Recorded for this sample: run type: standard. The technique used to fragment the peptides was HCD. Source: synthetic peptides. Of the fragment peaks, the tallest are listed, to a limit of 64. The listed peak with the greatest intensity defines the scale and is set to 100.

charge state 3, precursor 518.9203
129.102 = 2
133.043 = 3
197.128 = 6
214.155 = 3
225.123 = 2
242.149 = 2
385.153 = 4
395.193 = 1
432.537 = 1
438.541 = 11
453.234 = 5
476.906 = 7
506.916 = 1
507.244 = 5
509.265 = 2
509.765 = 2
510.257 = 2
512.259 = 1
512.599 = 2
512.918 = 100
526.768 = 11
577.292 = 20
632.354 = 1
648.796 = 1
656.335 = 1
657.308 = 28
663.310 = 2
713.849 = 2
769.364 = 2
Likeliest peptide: QIC[Carbamidomethyl]TFC[Carbamidomethyl]LSNQRK
Confidence: very high
Mods: carbamidomethylation on C3 and carbamidomethylation on C6
Formula: C64H107N21O20S2
Monoisotopic mass: 1553.7443 Da
Mass error: -3.3 ppm
Intensity explained: 85%
Bonds covered: 5 of 11
Measured neutral mass: 1553.739 Da
Order not shown by the fragments: C6-K12
Marked peaks:
- y1-H2O, 129.10
- Imm-C(cam), 133.04
- a2, 214.16
- b2-NH3, 225.12
- b2, 242.15
- b3-NH3, 385.15
- y10^3+, 438.54
- y7^2+, 453.23
- p-H2O^3+, 512.92
- y8^2+, 526.77
- y9^2+, 577.29
- y10-NH3^2+, 648.80
- y10^2+, 657.31
- y11^2+, 713.85